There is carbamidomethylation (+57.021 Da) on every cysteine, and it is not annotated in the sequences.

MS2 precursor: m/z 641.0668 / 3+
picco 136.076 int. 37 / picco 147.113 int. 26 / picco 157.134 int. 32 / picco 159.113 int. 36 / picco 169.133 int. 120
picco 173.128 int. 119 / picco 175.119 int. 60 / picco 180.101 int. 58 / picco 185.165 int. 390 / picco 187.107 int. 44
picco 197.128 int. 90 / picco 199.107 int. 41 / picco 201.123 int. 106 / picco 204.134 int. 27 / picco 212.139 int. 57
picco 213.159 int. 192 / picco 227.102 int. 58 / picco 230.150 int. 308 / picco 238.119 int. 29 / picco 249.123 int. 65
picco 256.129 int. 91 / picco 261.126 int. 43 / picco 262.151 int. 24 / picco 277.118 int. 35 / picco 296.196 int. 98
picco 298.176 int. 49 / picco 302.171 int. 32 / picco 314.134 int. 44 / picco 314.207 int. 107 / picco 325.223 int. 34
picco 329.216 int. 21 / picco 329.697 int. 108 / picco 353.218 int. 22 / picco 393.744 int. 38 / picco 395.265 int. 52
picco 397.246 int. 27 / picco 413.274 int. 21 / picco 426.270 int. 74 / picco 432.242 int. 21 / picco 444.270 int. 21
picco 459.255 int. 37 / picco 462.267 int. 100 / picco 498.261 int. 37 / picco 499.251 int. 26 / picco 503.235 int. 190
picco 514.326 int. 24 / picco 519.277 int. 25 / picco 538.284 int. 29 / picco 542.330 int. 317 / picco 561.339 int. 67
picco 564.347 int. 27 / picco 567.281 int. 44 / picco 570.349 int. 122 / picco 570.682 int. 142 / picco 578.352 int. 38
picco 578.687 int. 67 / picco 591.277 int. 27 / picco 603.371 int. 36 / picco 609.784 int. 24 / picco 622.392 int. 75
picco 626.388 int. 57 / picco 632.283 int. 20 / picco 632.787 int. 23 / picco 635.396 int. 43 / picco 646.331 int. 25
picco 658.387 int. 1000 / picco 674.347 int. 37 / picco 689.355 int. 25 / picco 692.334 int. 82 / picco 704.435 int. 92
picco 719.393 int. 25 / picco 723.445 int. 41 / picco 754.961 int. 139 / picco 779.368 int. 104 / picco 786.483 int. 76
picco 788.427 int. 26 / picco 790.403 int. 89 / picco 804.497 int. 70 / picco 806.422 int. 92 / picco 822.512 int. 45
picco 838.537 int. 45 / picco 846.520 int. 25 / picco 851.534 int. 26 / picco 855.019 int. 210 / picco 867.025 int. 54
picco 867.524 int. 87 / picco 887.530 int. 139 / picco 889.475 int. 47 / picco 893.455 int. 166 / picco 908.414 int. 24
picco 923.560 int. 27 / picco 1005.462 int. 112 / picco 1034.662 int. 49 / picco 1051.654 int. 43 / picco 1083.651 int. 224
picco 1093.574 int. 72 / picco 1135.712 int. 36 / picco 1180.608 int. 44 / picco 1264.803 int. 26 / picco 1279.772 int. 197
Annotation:
y1	175.119
y2	262.151
y4	462.267
y5	561.339
y6	658.387
y6^2	329.697
y7	786.483
y7^2	393.744
y8	887.530
y8^2	444.270
y10	1083.651
y10^2	542.330
y12	1279.772
y13^2	704.435
y14^2	754.961
y15^2	804.497
y16^2	855.019
y16^3	570.349
y17^3	603.371
b2	213.159
b3	314.207
b4	413.274
b5	514.326
b8	838.537
b10	1034.662
b11	1135.712
b3-18	296.196
b4-18	395.265
a2	185.165
parent-17^3	635.396
internal VS-28	159.113
internal PV-28	169.133
internal VT-28	173.128
internal VS	187.107
internal PV	197.128
internal VT	201.123
internal TK-18	212.139
internal TK	230.150
internal PVT	298.176
internal TVT	302.171
internal KPV	325.223
internal VTK	329.216
internal VPVT	397.246
internal VTKP	426.270
internal PVPVTK	622.392
y16^3 iso1	570.682
First choice: LVTVTKPVPVTKPVTVSR - 0.99
Modified residues: none
Molecular formula: C88H157N23O24
Precursor error: +0.7 ppm
Protein: Zinc finger protein 512B (ZNF512B, Q96KM6)
Residues: 281-298
Taxon: Homo sapiens
Order taken from the database: P7-V8, P9-V10, T15-V16

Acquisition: The sample material stems from Homo sapiens. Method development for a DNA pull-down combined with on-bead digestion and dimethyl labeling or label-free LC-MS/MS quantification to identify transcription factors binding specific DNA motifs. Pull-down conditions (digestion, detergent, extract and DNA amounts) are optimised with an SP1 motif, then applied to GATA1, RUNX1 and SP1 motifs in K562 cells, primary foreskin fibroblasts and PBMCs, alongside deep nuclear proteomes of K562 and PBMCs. Recorded for this sample: method: label-free. Digestion: trypsin. How were the ions fragmented? By HCD.